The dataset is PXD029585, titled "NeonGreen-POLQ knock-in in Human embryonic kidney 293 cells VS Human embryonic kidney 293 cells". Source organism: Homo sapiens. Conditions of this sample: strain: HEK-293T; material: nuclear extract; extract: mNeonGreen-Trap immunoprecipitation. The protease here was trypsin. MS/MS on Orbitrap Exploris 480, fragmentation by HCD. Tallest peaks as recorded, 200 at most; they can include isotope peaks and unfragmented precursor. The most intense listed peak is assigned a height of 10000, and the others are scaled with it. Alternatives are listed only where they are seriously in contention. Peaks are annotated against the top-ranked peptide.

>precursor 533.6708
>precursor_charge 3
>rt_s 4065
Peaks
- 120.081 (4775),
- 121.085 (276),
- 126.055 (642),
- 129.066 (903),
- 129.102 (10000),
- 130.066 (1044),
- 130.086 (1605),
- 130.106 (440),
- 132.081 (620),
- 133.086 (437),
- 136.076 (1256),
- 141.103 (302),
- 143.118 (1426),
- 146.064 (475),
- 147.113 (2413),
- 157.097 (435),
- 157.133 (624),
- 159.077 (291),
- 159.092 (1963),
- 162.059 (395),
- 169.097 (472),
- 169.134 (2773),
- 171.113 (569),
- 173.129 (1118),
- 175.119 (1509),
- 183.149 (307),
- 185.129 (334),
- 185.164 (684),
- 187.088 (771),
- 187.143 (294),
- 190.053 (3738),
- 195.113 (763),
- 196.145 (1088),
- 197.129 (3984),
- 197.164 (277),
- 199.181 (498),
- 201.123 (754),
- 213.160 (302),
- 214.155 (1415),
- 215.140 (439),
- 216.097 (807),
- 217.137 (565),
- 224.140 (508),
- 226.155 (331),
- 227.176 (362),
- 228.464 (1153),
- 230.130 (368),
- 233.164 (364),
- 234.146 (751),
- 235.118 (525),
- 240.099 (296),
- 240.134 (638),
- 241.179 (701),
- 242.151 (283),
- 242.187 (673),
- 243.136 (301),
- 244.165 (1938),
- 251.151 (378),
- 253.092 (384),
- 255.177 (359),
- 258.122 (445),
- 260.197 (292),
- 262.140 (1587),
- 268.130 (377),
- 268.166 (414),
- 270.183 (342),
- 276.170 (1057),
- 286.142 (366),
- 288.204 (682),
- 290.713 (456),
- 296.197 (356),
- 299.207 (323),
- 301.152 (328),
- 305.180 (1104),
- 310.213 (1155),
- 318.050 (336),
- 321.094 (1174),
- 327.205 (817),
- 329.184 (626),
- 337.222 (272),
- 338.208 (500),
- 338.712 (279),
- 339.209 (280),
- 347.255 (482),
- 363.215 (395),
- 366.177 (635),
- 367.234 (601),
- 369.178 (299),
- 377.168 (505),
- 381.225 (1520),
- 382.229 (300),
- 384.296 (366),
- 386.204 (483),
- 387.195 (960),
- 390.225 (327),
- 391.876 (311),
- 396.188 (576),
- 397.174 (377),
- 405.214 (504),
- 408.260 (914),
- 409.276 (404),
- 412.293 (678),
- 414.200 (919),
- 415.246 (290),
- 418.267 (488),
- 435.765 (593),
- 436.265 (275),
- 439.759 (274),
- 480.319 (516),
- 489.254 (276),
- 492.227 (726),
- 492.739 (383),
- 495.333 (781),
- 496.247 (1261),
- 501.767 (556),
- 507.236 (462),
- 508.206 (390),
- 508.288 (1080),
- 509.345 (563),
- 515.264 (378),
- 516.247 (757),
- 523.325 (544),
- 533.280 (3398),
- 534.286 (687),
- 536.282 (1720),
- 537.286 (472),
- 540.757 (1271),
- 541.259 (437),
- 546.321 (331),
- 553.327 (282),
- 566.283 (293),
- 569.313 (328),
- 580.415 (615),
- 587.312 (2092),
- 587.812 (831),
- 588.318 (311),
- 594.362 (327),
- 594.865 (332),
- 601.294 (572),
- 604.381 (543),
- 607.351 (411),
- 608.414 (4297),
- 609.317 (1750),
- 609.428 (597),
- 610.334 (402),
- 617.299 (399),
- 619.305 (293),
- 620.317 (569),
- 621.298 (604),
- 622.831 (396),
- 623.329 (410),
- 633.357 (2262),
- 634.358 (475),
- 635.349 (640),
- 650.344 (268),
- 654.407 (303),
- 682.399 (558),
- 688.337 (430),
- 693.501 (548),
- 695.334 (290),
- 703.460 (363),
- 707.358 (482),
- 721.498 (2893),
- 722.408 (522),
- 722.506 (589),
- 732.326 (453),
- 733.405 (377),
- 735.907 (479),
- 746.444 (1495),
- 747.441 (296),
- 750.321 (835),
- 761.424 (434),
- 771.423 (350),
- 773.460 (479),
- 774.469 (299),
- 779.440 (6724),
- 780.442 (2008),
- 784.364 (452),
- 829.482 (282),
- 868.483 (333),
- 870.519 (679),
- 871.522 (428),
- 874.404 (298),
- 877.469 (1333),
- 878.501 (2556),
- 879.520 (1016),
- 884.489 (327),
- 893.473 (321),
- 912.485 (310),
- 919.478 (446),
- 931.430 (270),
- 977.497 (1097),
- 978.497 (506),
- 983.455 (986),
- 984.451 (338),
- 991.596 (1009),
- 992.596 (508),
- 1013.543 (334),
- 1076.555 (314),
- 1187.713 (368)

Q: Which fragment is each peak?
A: [(147.11, "y1 +K"), (244.17, "y2 +P"), (381.23, "y3 +H"), (496.25, "y4 +D"), (779.44, "y7 +GLL"), (390.23, "y7++"), (439.76, "y8++ +V"), (991.60, "y9 +L"), (1187.71, "y11 +PV"), (594.36, "y11++"), (242.19, "b2 +LK"), (299.21, "b3 +G"), (412.29, "b4 +I"), (509.35, "b5 +P"), (255.18, "b5++"), (608.41, "b6 +V"), (721.50, "b7 +L"), (129.10, "y1-H2O"), (130.09, "y1-NH3"), (226.16, "y2-H2O"), (363.22, "y3-H2O"), (761.42, "y7-H2O"), (141.10, "b3-H2O++"), (296.20, "b6-NH3++"), (384.30, "a4"), (580.42, "a6"), (693.50, "a7"), (268.17, "int(GIP)"), (270.18, "int(LVG)"), (310.21, "int(IPV)"), (366.18, "int(LDH)"), (367.23, "int(GIPV)"), (130.11, "y1-H2O isotope"), (382.23, "y3 isotope"), (594.87, "y11++ isotope"), (722.51, "b7 isotope"), (780.44, "y7 isotope"), (992.60, "y9 isotope")]

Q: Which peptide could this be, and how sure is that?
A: LKGIPVLVGLLDHPK (99%)
Looks chimeric with: RVNQAIWLLCTGAR (3+, m/z 534.30): y1 175.12, y5 507.24, b5 569.31, y6 620.32, b6 682.40, y7 733.41, b7 868.48, y8 919.48